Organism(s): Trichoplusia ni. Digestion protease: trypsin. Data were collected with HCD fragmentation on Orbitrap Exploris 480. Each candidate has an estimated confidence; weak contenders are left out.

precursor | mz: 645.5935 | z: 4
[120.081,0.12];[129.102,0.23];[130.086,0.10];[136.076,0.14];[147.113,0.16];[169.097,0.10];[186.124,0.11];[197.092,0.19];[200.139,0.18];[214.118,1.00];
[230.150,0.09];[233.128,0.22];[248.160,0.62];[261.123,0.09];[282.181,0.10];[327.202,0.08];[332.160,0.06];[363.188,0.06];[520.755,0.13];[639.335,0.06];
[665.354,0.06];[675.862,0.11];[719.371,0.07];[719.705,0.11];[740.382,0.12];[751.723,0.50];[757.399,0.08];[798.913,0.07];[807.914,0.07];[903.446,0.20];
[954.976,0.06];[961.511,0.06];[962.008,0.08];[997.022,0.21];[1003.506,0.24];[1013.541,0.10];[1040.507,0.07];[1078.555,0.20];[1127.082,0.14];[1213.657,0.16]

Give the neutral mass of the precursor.
A neutral mass of 2578.345 Da follows from (m/z − 1.00728) × 4.

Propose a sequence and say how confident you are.
VNLPYAVTRLPDSLHYTYLDTK (very strong, 99%)

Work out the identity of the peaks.
129.102: y1-H2O, 130.086: y1-NH3, 136.076: immonium Y, 147.113: y1, 186.124: a2, 197.092: b2-NH3, 214.118: b2, 230.150: y2-H2O, 233.128: int. PY-CO, 248.160: y2, 261.123: int. PY, 327.202: b3, 332.160: int. PYA, 363.188: y3, 520.755: y8(2+), 639.335: y5, 719.371: y18(3+), 719.705: y18(3+)+i, 740.382: y6, 751.723: y19(3+), 903.446: y7, 961.511: y16(2+), 962.008: b17-H2O(2+), 997.022: y17(2+), 1040.507: y8, 1078.555: y18(2+), 1127.082: y19(2+)

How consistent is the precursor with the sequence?
The error is +0.7 ppm relative to the theoretical m/z of 645.5931.

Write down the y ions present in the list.
y1, y2, y3, y5, y6, y7, y8, y16, y17, y18 and y19.

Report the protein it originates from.
Dolichyl-diphosphooligosaccharide--protein glycosyltransferase subunit 1 (LOC113496782, A0A7E5VU81), residues 385 to 406.